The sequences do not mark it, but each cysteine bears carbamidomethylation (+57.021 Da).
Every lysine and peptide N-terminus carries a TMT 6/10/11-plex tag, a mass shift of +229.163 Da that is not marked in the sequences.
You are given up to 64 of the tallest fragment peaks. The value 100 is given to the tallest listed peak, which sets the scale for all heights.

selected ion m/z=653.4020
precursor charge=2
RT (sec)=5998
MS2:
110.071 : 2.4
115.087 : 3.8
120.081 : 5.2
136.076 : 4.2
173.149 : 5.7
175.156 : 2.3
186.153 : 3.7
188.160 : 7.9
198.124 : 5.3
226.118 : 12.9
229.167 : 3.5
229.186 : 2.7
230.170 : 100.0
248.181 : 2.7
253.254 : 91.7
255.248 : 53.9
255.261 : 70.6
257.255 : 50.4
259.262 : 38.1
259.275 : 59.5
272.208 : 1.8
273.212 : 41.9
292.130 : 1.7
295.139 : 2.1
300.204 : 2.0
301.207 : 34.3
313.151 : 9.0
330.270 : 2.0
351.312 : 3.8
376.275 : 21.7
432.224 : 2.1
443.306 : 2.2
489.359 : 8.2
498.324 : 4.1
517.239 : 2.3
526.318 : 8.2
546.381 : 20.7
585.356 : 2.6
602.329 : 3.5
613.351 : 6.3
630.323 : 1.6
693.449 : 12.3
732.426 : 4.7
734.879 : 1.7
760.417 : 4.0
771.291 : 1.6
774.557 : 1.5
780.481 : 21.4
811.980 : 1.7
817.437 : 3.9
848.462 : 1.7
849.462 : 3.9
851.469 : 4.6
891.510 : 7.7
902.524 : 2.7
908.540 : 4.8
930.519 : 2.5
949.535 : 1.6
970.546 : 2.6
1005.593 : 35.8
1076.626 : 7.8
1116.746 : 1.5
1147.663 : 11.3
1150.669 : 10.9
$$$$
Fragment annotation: 376.275: y1 | 489.359: y2 | 546.381: y3 | 693.449: y4 | 780.481: y5 | 908.540: y6 | 1005.593: y7 | 301.207: b1 | 526.318: b3 | 613.351: b4 | 760.417: b5 | 817.437: b6 | 930.519: b7 | 891.510: y6-NH3 | 273.212: a1 | 498.324: a3 | 585.356: a4 | 732.426: a5 | 902.524: a7 | 292.130: int SFG | 295.139: int PQS-H2O | 313.151: int PQS | 517.239: int PQSFG | 630.323: int PQSFGL | 120.081: immonium F | 230.170: intact tag
Potential peptides:
* APQSFGLK	99%
Modified residues: only the fixed ones; Formula: C55[13C]8H102N12[15N]2O15; Calculated mass: 1304.7858 Da; Error: +2.8 ppm; Explained intensity: 43%; Bonds covered: 7 of 7; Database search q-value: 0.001; Protein match: Opine dehydrogenase domain-containing protein (MGAL_10B022200, A0A8B6EE00); Position in protein: 389-396; Measured neutral mass: 1304.789 Da; Order taken from the database: none

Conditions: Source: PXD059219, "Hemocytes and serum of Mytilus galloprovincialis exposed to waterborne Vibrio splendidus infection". The origin of the sample is Mytilus galloprovincialis. Experimental condition: run type: fraction series; material: hemocytes; tmt mix: 5 control and 5 Vibrio splendidus infected pools; fraction: high pH fraction 7. The proteins underwent trypsin digestion. Instrument used: LTQ Orbitrap Elite.